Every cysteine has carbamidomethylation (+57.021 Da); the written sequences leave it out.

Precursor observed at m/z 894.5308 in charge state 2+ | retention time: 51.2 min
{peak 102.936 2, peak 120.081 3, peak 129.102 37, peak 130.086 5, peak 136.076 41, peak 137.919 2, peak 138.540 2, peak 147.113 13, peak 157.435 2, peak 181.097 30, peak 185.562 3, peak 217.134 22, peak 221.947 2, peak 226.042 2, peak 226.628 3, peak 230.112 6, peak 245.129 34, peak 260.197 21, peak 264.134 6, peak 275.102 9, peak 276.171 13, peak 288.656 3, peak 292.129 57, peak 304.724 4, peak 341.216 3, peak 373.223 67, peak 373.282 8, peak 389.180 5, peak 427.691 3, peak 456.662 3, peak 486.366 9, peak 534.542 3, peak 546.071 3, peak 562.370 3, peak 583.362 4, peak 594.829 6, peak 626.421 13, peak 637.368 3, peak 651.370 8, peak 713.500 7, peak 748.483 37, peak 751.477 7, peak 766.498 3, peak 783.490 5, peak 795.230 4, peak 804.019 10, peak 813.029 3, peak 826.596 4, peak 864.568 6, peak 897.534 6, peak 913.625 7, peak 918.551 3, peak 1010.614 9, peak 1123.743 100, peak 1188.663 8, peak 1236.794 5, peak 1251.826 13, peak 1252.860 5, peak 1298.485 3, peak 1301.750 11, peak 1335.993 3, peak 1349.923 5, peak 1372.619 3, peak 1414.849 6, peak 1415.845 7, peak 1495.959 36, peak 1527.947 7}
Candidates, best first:
#1 YQPFKPLSIGGIIILK as its M+1 isotope 0.90
Molecular formula: C88H143N19O20
Share of listed intensity explained: 77%
Source protein: 26S proteasome non-ATPase regulatory subunit 1 (PSMD1, Q99460)
Protein's organism: Homo sapiens
Measured neutral mass: 1787.047 Da (M+1 peak)
Marked peaks:
ion	m/z
y11	1123.743
internal PFK	373.223
b2	292.129
imm(Y)	136.076
y1-18	129.102
y14^2	748.483
y14	1495.959
internal PF	245.129
internal PF-28	217.134
y2	260.197
y12	1251.826
internal FK	276.171
y12^2	626.421
y1	147.113
b12	1301.750
y4	486.366
b2-17	275.102
y3	373.282
b11	1188.663
b12^2	651.370
y9	913.625
y7	713.500
a2	264.134
b11^2	594.829
y1-17	130.086
b3	389.180
internal PFKPL	583.362
internal IGGI	341.216
y11^2	562.370
imm(F)	120.081

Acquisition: Organism of origin: Homo sapiens. The peptides result from digestion with trypsin. The fragmentation method was HCD.